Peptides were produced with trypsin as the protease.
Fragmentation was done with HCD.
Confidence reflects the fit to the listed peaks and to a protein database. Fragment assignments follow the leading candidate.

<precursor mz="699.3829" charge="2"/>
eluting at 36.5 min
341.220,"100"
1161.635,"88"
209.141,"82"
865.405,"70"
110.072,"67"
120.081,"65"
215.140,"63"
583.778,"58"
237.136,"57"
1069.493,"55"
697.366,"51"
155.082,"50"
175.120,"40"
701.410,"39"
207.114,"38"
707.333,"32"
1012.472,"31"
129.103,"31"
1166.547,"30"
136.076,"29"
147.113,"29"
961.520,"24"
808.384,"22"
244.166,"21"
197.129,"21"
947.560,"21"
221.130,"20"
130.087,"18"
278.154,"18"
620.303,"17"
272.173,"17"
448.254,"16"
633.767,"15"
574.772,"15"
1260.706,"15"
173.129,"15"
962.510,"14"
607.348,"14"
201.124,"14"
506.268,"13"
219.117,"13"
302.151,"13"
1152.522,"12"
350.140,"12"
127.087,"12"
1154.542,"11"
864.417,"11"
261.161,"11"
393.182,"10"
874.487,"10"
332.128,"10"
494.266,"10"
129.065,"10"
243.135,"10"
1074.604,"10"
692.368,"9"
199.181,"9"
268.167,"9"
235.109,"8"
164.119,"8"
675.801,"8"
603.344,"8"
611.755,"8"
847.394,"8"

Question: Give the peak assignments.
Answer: imm(H) 110.072, y1 175.120, a2 209.141, b2 237.136, y8 874.487, y9 961.520, y10 1074.604, y11 1161.635, y12 1260.706

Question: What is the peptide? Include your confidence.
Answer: HVSISSALTPMVR
Probability correct: 99%

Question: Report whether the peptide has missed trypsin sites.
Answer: No site was missed.